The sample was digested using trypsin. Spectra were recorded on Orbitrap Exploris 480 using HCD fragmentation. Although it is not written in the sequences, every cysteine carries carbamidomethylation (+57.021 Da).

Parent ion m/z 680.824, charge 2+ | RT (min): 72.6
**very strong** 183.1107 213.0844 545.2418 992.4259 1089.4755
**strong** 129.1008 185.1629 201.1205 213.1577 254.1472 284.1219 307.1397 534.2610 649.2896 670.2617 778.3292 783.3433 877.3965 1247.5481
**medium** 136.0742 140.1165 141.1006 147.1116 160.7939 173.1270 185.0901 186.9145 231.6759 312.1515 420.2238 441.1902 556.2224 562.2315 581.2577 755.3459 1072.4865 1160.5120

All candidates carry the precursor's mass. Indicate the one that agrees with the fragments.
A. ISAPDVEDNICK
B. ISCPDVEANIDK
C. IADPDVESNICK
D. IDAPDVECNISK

A, that is, ISAPDVEDNICK.

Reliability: 99%
Fragment ions: [(545.2418, "y9 2+"), (183.1107, "b2-H2O"), (1089.4755, "y9"), (213.0844, "internal-PD"), (992.4259, "y8"), (254.1472, "b3-H2O"), (877.3965, "y7"), (778.3292, "y6"), (307.1397, "y2"), (649.2896, "y5"), (1247.5481, "y11"), (534.2610, "y4"), (201.1205, "b2"), (670.2617, "internal-PDVEDN"), (129.1008, "y1-H2O"), (284.1219, "internal-APD"), (173.1270, "a2"), (312.1515, "internal-PDV"), (185.0901, "internal-PD-CO"), (556.2224, "internal-PDVED"), (147.1116, "y1"), (1160.5120, "y10"), (420.2238, "y3"), (441.1902, "internal-PDVE")]